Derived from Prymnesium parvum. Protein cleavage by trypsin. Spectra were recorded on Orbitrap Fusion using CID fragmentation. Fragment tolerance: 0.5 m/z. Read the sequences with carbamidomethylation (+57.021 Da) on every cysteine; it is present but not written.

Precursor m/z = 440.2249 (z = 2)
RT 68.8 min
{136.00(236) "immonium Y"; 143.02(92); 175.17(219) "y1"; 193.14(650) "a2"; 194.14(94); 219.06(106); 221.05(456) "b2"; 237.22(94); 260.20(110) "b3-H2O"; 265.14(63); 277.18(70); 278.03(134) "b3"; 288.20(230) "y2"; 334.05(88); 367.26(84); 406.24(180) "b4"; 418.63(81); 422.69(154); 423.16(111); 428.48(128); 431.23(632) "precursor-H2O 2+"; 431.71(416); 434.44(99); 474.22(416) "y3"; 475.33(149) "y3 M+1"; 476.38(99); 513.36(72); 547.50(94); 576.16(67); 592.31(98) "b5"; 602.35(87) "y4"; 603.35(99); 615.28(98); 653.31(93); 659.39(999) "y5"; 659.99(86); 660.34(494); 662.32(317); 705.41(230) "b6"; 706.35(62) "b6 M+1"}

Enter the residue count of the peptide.
7 amino acid residues.

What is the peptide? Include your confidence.
GYGQWLR
How sure: high